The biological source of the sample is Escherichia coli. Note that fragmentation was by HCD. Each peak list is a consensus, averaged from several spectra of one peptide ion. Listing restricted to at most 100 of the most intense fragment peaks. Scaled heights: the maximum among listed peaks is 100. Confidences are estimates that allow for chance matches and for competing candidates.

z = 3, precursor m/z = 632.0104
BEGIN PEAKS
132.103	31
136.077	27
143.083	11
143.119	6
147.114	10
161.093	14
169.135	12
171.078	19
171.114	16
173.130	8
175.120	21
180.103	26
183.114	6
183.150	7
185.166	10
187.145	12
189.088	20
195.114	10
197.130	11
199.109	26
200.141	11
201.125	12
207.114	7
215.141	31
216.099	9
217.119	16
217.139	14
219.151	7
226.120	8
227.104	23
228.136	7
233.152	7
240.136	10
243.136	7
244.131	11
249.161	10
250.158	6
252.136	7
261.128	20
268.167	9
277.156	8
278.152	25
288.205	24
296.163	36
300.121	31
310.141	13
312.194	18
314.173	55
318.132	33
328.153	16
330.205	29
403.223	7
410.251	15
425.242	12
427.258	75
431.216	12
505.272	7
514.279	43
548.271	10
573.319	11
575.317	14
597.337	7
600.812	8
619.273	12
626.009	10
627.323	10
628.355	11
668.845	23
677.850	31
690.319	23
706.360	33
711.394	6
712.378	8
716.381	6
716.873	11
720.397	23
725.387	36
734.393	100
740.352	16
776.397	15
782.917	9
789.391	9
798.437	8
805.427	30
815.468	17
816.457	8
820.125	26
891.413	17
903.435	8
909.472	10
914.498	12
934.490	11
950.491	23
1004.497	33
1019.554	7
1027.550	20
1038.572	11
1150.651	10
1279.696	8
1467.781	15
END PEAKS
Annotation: b(13)++ at 734.393 | y(4)+ at 427.258 | b(9)++ at 514.279 | b(13)-H2O++ at 725.387 | internal PPT at 296.163 | b(3)+ at 318.132 | b(3)-H2O+ at 300.121 | b(12)++ at 677.850 | y(2)-H2O+ at 215.141 | y(1)+ at 132.103 | y(3)+ at 330.205 | internal PPT-H2O at 278.152 | b(12)-H2O++ at 668.845 | b(2)+ at 189.088 | b(9)+ at 1027.550 | b(2)-H2O+ at 171.078 | y(3)-H2O+ at 312.194 | b(7)+ at 815.468 | internal PET at 328.153 | b(13)+ at 1467.781 | a(2)+ at 161.093 | internal PDP at 310.141 | b(4)+ at 431.216 | prec-H2O+++ at 626.009 | b(11)++ at 627.323 | b(14)++ at 782.917 | b(7)-NH3+ at 798.437 | y(2)+ at 233.152 | b(9)-H2O++ at 505.272 | a(4)+ at 403.223
Call: STEIKKQPDPETLPPTL
Estimated confidence: 99%
Mods: none; Formula: C84H140N20O29; Theoretical neutral mass: 1893.0095 Da; Share of listed intensity explained: 43%; Backbone bonds with an ion: 11 of 16; Protein: Ubiquinone biosynthesis accessory factor UbiK (ubiK, Q46868); Protein's organism: Escherichia coli; Residues whose order the peaks leave open: S1-T2, K5-Q7, P8-D9, P10-E11